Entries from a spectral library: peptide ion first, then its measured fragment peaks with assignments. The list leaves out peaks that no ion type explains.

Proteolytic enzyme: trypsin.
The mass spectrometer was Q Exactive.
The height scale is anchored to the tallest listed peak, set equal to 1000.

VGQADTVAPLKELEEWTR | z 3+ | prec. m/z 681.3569
129.102,615 "a2"
141.102,83 "int(AP-CO)"
157.097,275 "b2"
169.097,163 "int(AP)"
173.128,161 "int(TV-CO)"
175.119,156 "y1"
183.149,262 "int(PL-CO)"
186.087,335 "int(GQ)"
187.071,59 "int(AD)"
189.087,65 "int(DT-CO)"
199.071,85 "int(DT-H2O)"
201.124,173 "int(TV)"
211.144,220 "int(PL)"
217.082,123 "int(DT)"
242.186,81 "int(LK)"
257.125,118 "int(GQA)"
257.161,59 "a3"
270.108,171 "int(ADT-H2O)"
276.165,80 "y2"
282.181,58 "int(APL)"
285.155,318 "b3"
288.118,242 "int(ADT)"
298.140,233 "int(DTV-H2O)"
315.130,73 "int(QAD)"
316.151,117 "int(DTV)"
339.240,188 "int(PLK)"
356.192,59 "b4"
387.186,127 "int(ADTV)"
462.246,242 "y3"
468.280,89 "int(PLKE)"
545.781,130 "y8(2+)"
591.289,321 "y4"
650.848,393 "y10(2+)"
686.367,279 "y11(2+)"
720.332,299 "y5"
786.424,85 "y13(2+)"
833.415,433 "y6"
843.941,79 "y14(2+)"
879.454,106 "y15(2+)"
944.448,104 "y7-H2O"
962.457,593 "y7"
1090.552,356 "y8"
1203.636,147 "y9"
1300.691,1000 "y10"
1371.729,312 "y11"
Conf.: 99%

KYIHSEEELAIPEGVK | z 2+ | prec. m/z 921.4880
129.102,331 "y1-H2O"
130.087,79 "y1-NH3"
136.076,43 "Imm-Y"
147.113,144 "y1"
199.107,46 "int(PE-CO)"
225.099,71 "int(HS)"
227.103,132 "int(PE)"
246.181,45 "y2"
251.150,123 "int(IH)"
274.156,32 "b2-H2O"
284.124,266 "int(PEG)"
292.165,41 "b2"
383.192,226 "int(PEGV)"
387.239,89 "b3-H2O"
405.250,66 "b3"
414.214,60 "int(YIH)"
432.246,66 "y4"
511.288,57 "y5-H2O"
524.300,34 "b4-H2O"
529.299,1000 "y5"
542.308,117 "b4"
565.282,35 "b9(2+)"
600.799,34 "b10(2+)"
642.385,78 "y6"
710.355,49 "y13-H2O(2+)"
713.421,45 "y7"
719.363,59 "y13(2+)"
826.492,29 "y8"
1016.468,45 "b8"
1129.550,53 "b9"
1182.582,36 "b10-H2O"
1200.593,201 "b10"
1300.660,74 "y12"
1313.672,138 "b11"
1437.714,40 "y13"
Conf.: 99%

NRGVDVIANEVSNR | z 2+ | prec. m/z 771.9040
157.133,84 "int(IA-CO)"
158.092,88 "y1-NH3"
175.119,374 "y1"
185.128,65 "int(IA)"
202.082,54 "int(SN)"
244.092,87 "int(NE)"
254.125,329 "b2-NH3"
271.151,249 "b2"
272.134,118 "y2-NH3"
289.162,63 "y2"
311.145,144 "b3-NH3"
315.129,53 "int(ANE)"
359.166,123 "y3-NH3"
376.196,99 "y3"
399.246,53 "a4"
410.213,47 "b4-NH3"
427.242,61 "b4"
475.263,302 "y4"
525.242,184 "b5-NH3"
534.776,63 "b10(2+)"
542.268,1000 "b5"
604.305,56 "y5"
624.309,64 "b6-NH3"
641.341,130 "b6"
701.316,52 "y6-NH3"
706.363,62 "y13-NH3(2+)"
718.343,120 "y6"
762.901,138 "parent-H2O(2+)"
763.390,722 "parent-NH3(2+)"
789.385,284 "y7"
825.464,106 "b8"
902.469,249 "y8"
939.495,89 "b9"
984.507,51 "y9-NH3"
1001.538,711 "y9"
1040.552,100 "a10"
1068.545,274 "b10"
1116.570,223 "y10"
1167.623,74 "b11"
1215.630,44 "y11"
1254.637,44 "b12"
1272.652,300 "y12"
1368.697,64 "b13"
Conf.: 99%